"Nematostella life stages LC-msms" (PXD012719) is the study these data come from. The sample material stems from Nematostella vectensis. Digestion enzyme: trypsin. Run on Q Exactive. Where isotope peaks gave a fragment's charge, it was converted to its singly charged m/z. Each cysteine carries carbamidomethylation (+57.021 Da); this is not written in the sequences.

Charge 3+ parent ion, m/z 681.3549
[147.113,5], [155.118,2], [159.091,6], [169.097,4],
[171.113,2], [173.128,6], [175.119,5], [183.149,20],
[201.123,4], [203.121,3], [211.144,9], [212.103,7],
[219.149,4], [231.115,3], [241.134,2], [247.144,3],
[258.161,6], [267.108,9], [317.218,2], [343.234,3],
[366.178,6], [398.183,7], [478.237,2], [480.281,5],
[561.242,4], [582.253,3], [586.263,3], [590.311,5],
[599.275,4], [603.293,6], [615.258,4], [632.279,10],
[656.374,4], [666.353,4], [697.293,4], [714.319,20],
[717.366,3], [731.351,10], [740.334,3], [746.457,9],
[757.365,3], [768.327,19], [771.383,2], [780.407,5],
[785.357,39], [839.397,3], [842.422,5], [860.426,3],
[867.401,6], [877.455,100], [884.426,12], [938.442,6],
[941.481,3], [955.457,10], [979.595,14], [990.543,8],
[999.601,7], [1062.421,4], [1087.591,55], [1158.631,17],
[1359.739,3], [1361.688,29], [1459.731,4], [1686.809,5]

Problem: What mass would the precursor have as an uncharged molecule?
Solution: Multiplying (m/z − 1.00728) by 3 gives a neutral mass of 2041.043 Da.

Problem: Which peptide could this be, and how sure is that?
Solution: WVGNEQAVAPLPNWYAVK (very strong)

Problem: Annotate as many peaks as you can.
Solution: y7 = 877.46; y9 = 1087.59; b7 = 785.36; int PL-CO = 183.15; b6 = 714.32; b7-NH3 = 768.33; y10 = 1158.63; b8 = 884.43; int PNWYA = 632.28; b9 = 955.46; int PNWYAV = 731.35; int PL = 211.14; y8 = 990.54; int PNW = 398.18; int PN = 212.10; b8-NH3 = 867.40; b9-NH3 = 938.44; a2 = 258.16; Imm-W = 159.09; y6 = 780.41; y1 = 147.11; y4 = 480.28; int PNWY = 561.24; y5 = 666.35; int AP = 169.10; b6-NH3 = 697.29; a7 = 757.37; y7-NH3 = 860.43; b5 = 586.26; y3 = 317.22; int AV = 171.11; int PLPNWY = 771.38

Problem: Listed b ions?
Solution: b5, b6, b7, b8 and b9.

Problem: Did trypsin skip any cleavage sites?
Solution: The peptide contains none.